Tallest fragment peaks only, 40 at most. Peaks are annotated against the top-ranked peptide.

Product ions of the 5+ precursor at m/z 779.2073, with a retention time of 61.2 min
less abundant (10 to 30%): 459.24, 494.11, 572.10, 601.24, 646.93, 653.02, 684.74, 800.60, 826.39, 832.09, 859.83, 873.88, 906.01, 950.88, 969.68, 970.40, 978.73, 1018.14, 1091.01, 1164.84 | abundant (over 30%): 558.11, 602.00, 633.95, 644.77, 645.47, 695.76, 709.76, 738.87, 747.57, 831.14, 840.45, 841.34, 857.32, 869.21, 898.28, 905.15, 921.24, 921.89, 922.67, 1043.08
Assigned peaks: y(5)+ at 459.24 | y(8)++ at 494.11 | y(10)++ at 558.11 | y(19)+++ at 684.74 | b(16)+++ at 695.76 | b(11)++ at 800.60 | b(12)++ at 857.32 | y(16)++ at 905.15 | b(15)++ at 978.73 | y(20)++ at 1091.01 | b(18)++ at 1164.84
Top candidate: LEK[+229.1629]EIETYHNLLEGGQEDFESSGAGK[+229.1629]IGLGGR 0.90
Mods: a TMT 6/10/11-plex tag on K3 and a TMT 6/10/11-plex tag on K26; Monoisotopic mass: 3891.0056 Da; Share of listed intensity explained: 26%; Protein's organism: Homo sapiens; Stretches of unproven order: L1-L11, E17-D18, F19-S22, G23-A24, G25-I27, G28-R32

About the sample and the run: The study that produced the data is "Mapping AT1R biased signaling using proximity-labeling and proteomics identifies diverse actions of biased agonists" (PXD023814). Sampled organism(s): Homo sapiens. Recorded for this sample: material: cells (streptavidin-enriched proximity-labeled proteins); genotype: doxycycline-inducible AT1R-APEX overexpression; extract: biotin-streptavidin enrichment; method: TMT multiplexed labeling, Orbitrap. Enzyme: trypsin. The fragments were produced by CID. MS2 resolution: low (0.5 m/z tolerance).